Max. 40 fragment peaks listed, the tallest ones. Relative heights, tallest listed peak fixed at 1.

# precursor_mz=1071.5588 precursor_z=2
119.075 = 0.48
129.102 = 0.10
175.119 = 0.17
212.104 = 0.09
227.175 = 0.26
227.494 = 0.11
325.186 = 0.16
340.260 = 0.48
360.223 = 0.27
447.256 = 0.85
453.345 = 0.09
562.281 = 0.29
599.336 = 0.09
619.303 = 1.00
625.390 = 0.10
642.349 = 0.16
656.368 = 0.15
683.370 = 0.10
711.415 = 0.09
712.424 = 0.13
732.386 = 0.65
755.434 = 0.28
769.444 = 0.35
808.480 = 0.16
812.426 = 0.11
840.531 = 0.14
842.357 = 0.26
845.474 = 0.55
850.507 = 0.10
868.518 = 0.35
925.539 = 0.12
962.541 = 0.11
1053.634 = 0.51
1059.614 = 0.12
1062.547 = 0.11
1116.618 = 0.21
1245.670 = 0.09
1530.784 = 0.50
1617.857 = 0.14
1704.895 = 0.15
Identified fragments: 175.119 (y(1) +R), 711.415 (y(7)), 808.480 (y(8) +P), 962.541 (y(10) +PG), 1059.614 (y(11) +P), 1116.618 (y(12) +G), 1245.670 (y(13) +E), 1530.784 (y(16) +PST), 325.186 (b(3) +LPN), 1062.547 (parent-H2O++)
Leading candidate: LPNLSSPSTEGPPGPPPGTALR [0.90]
Elemental formula: C94H152N26O31 | Error: -4.0 ppm | Intensity explained: 17% | Bonds covered: 9 of 21 | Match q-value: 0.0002 | Organism: Bos taurus | Observed mass: 2141.103 Da | Order not shown by the fragments: L1-N3, L4-S6, P7-T9, P13-G14, P16-L21

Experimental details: Species: Bos taurus. Sample conditions: strain: Holstein; material: rumen epithelium. Proteins were subjected to digestion with trypsin. The instrument in this experiment was Q Exactive HF; ions were fragmented by HCD.